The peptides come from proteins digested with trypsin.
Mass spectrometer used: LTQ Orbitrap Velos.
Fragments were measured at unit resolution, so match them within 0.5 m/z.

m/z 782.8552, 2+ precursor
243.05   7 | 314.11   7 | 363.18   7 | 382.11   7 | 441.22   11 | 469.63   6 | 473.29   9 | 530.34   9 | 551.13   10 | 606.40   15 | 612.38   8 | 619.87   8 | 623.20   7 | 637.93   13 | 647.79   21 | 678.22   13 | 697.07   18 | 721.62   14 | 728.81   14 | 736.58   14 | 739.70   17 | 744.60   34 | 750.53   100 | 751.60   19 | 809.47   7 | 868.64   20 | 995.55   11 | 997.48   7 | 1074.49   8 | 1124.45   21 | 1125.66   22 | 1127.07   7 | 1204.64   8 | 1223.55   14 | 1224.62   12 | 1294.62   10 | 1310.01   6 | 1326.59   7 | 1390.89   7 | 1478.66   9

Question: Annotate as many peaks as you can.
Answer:
mz,ion
363.18,y3 +STR
606.40,y5 +DQ
995.55,y8 +M[Oxidation]QN
1124.45,y9 +E
1223.55,y10 +V
612.38,y10²⁺
1294.62,y11 +A
647.79,y11²⁺
441.22,b6
1074.49,b11
1390.89,b14 +QST
473.29,y4-H2O
243.05,a4
314.11,a5
1224.62,y10 13C

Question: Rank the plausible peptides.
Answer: GGGVAVEM[Oxidation]QNDQSTR
ID confidence: 99%
Close rivals: none

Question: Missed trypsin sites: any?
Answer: Zero missed sites.

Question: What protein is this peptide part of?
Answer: Translation initiation factor eIF2B subunit delta (POPTR_004G103700, B9H3Q7, Populus trichocarpa), residues 157 to 171; number of other genes with the same peptide: 2.

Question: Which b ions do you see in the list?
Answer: b6, b11 and b14.

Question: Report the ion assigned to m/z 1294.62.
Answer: m/z 1294.62 is labelled y11, which refers to the last 11 residues (AVEMQNDQSTR), charge 1+.